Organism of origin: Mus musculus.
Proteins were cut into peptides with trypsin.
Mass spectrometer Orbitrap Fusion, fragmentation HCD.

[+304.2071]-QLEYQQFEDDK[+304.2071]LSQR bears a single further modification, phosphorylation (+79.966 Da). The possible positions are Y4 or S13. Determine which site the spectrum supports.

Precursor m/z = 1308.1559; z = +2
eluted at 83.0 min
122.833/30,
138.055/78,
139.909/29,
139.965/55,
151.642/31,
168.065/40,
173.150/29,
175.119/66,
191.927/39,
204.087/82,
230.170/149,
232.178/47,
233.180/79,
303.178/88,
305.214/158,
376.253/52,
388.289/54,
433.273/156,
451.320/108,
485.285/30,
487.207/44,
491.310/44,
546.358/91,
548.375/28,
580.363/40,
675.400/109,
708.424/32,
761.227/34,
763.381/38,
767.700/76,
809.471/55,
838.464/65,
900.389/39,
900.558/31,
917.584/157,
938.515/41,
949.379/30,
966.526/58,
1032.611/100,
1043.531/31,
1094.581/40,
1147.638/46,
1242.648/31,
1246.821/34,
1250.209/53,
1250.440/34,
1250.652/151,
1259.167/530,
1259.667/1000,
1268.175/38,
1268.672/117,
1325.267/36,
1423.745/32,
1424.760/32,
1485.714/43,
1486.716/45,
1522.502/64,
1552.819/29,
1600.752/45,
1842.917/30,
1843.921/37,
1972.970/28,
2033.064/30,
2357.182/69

Take b4 at 838.464, b5 at 966.526 and b10 at 1600.752: this evidence fits S13 and not Y4. S13 is the site: [+304.2071]-QLEYQQFEDDK[+304.2071]LS[+79.9663]QR.

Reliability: almost certain
Fragment matches: y1 175.119 | y2 303.178 | cleaved tag 305.214 | b1 433.273 | y4-H3PO4 485.285 | b2 546.358 | b3 675.400 | b4 838.464 | y5-H3PO4 917.584 | b5 966.526 | y6-H3PO4 1032.611 | b6 1094.581 | y7-H3PO4 1147.638 | parent-H3PO4²⁺ 1259.167 | parent-H3PO4²⁺ iso1 1259.667 | y9-H3PO4 1423.745 | y9-H3PO4 iso1 1424.760 | b9 1485.714 | b9 iso1 1486.716 | b10 1600.752 | y12-H3PO4 1842.917 | y12-H3PO4 iso1 1843.921 | b11 2033.064